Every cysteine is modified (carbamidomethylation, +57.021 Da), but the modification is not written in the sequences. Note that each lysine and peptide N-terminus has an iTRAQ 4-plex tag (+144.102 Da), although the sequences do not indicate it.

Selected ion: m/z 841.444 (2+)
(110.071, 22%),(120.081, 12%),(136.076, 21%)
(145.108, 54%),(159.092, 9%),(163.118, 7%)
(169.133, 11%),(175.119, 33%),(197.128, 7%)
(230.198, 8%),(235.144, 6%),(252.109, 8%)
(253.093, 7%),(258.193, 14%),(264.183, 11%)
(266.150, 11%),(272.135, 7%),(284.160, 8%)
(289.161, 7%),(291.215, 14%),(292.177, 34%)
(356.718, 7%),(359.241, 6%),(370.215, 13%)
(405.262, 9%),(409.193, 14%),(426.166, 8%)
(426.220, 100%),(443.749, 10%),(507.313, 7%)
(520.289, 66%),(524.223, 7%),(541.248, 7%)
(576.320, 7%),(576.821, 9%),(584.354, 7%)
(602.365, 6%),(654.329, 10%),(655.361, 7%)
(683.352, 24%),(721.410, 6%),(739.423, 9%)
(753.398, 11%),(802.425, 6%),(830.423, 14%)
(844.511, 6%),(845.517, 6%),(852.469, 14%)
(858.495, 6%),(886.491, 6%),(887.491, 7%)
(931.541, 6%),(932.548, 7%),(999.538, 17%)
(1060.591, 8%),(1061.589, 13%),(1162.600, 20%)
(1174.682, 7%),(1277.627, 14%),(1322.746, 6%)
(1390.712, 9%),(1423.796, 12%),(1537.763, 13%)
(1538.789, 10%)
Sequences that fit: {"FIDYFVVIDHNR": 0.99}
PTMs: only the fixed ones
Theoretical neutral mass: 1680.8746 Da
Bond coverage: 11 of 11
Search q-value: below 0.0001
From protein: A disintegrin and metallopeptidase domain 34 (Adam34, A2RSG8)
Protein positions: 208-219
Measured neutral mass: 1680.873 Da
Annotation: 110.071 -> Imm-H, 120.081 -> Imm-F, 136.076 -> Imm-Y, 145.108 -> tag ion, 175.119 -> y1, 252.109 -> int. HN, 253.093 -> int. DH, 264.183 -> a1, 272.135 -> y2-17, 289.161 -> y2, 292.177 -> b1, 405.262 -> b2, 409.193 -> y3-17, 426.166 -> int. DYF, 426.220 -> y3, 520.289 -> b3, 524.223 -> y4-17, 541.248 -> y4, 654.329 -> y5, 655.361 -> a4, 683.352 -> b4, 753.398 -> y6, 802.425 -> a5, 830.423 -> b5, 852.469 -> y7, 999.538 -> y8, 1162.600 -> y9, 1277.627 -> y10, 1390.712 -> y11

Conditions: Sample: Mus musculus. Conditions of this sample: material: sperm; itraq mix: Cmtm4 knockout and wild type. The protease used was trypsin. The peptides were measured on Q Exactive.